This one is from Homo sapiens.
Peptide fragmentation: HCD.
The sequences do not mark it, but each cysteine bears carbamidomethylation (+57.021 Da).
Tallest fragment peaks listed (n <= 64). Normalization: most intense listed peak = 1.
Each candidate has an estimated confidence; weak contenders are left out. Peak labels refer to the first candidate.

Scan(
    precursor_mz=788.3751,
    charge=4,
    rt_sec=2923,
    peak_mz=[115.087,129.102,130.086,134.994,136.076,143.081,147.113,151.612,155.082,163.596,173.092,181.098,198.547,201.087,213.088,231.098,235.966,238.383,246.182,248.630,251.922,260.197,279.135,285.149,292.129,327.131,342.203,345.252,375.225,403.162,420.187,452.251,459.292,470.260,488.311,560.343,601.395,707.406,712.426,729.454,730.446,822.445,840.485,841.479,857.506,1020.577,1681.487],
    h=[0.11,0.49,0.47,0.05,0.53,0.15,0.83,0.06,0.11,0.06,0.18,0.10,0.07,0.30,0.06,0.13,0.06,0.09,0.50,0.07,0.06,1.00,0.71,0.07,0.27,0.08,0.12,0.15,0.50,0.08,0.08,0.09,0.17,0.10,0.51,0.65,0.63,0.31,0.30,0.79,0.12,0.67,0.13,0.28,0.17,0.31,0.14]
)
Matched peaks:
  147.113 y1
  260.197 y2
  375.225 y3
  488.311 y4
  601.395 y5
  729.454 y6
  857.506 y7
  1020.577 y8
  129.102 y1-H2O
  130.086 y1-NH3
  712.426 y6-NH3
  840.485 y7-NH3
  173.092 AE-CO internal
  201.087 AE internal
  213.088 ET-H2O internal
  231.098 ET internal
  292.129 YQ internal
  342.203 LLD internal
  420.187 YQQ internal
  470.260 QLLD internal
  136.076 Imm-Y
First choice: (carb)-EEQLQQIRAETECQNTEYQQLLDIK
Est. probability: 0.90
Molecular formula: C131H212N38O50S | Calculated monoisotopic mass: 3149.4935 Da | Intensity explained: 61% | Cleavages seen: 8 of 24 | Source protein: Keratin, type I cytoskeletal 10 (KRT10, P13645) | Species: Homo sapiens | Measured neutral mass: 3149.471 Da | Residues whose order the peaks leave open: E1-E17